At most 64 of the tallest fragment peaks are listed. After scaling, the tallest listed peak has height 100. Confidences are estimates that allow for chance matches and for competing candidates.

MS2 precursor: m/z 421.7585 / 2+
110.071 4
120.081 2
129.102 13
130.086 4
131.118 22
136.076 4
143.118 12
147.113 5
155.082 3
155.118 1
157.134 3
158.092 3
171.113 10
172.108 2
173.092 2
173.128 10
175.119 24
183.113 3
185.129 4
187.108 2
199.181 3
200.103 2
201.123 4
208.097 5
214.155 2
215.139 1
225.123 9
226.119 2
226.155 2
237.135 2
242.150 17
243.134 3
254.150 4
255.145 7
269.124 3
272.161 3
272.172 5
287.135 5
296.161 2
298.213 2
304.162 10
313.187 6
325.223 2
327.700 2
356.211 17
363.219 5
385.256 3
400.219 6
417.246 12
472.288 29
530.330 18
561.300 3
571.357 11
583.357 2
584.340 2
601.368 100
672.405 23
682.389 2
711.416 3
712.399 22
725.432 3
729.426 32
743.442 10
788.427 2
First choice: IQALLER (confidence 0.99)
Mods: none
Chemical formula: C37H67N11O11
Theoretical neutral mass: 841.5022 Da
Mass error: +0.3 ppm
Explained intensity: 57%
Bonds covered: 6 of 6
Residues the ladder does not order: none
Ion assignments:
m/z 601.37: y5+
m/z 729.43: y6+
m/z 175.12: y1+
m/z 712.40: y6-NH3+
m/z 530.33: y4+
m/z 242.15: b2+
m/z 356.21: y6-H2O++
m/z 417.25: y3+
m/z 304.16: y2+
m/z 225.12: b2-NH3+
m/z 313.19: b3+
m/z 400.22: y3-NH3+
m/z 287.14: y2-NH3+
m/z 185.13: internal AL
m/z 711.42: y6-H2O+
m/z 243.13: internal LE
m/z 158.09: y1-NH3+
m/z 157.13: internal AL-CO
m/z 214.16: a2+
m/z 584.34: y5-NH3+
m/z 298.21: internal ALL
m/z 200.10: internal QA
m/z 296.16: b3-NH3+
m/z 172.11: internal QA-CO
m/z 583.36: y5-H2O+
m/z 215.14: internal LE-CO

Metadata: The study covers Sulfurospirillum multivorans and Sulfurospirillum cavolei NBRC 109482. Conditions of this sample: material: cells; extract: crude extract, short SDS gel cleanup. Digestion was done with trypsin. Acquisition details: instrument Orbitrap Fusion, fragmentation HCD.